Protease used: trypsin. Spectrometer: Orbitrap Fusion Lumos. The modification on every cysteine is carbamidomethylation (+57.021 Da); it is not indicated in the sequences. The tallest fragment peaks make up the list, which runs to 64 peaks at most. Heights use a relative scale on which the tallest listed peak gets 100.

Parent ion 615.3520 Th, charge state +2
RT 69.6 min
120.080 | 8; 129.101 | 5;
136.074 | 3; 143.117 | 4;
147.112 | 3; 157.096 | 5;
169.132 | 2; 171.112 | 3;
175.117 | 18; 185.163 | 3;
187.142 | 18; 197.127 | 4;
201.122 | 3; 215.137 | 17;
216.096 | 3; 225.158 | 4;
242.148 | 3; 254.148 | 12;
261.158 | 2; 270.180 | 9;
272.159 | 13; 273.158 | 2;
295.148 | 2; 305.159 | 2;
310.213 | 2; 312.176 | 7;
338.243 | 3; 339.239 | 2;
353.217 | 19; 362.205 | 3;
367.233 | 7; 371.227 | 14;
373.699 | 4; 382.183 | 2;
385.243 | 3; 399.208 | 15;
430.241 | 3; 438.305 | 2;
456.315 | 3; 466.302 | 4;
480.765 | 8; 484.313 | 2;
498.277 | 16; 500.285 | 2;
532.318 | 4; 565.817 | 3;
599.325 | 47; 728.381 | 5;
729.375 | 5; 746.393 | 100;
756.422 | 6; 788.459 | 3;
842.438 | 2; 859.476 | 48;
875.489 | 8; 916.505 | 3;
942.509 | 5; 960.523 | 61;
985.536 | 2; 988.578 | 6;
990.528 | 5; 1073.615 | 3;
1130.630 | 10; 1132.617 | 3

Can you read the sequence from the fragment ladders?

Precursor at m/z 615.3520 and 2+, hence neutral mass 1228.689 Da.

y series, C-terminal residue first, counted from water plus a proton (19.018):
y1 175.117: +156.099 = R
y2 312.176: +137.059 = H
y3 399.208: +87.032 = S
y4 498.277: +99.069 = V
y5 599.325: +101.048 = T
y6 746.393: +147.068 = F
y7 859.476: +113.083 = L/I
y8 960.523: +101.047 = T
y9 1073.615: +113.092 = L/I
y10 1130.630: +57.015 = G
From the last y ion up to MH+: 99.07 = V

b-ion series, N-terminus onward, starting at 1.007 (a proton):
b ion 157.096: +156.089 = maybe R, or G + V; order not shown
b ion 270.180: +113.084 = L/I
b ion 371.227: +101.047 = T
b ion 484.313: +113.086 = L/I

The match is the peptide VGITLFTVSHR. Its calculated mass is 1228.693 Da. Caveat: nothing in these steps tells L from I.

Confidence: confident
Annotated peaks: {"120.080": "immonium F", "129.101": "a2", "143.117": "int. GI-28", "157.096": "b2", "171.112": "int. GI", "175.117": "y1", "187.142": "int. IT-28", "197.127": "int. IT-18", "201.122": "int. TV", "215.137": "int. IT", "254.148": "int. GIT-18", "261.158": "int. LF", "270.180": "b3", "272.159": "int. GIT", "295.148": "y2-17", "312.176": "y2", "353.217": "b4-18", "362.205": "int. TLF", "371.227": "b4", "373.699": "y6^2+", "382.183": "y3-17", "385.243": "int. GITL", "399.208": "y3", "430.241": "y7^2+", "456.315": "a5", "466.302": "b5-18", "480.765": "y8^2+", "484.313": "b5", "498.277": "y4", "565.817": "y10^2+", "599.325": "y5", "728.381": "y6-18", "746.393": "y6", "859.476": "y7", "942.509": "y8-18", "960.523": "y8", "1073.615": "y9", "1130.630": "y10"}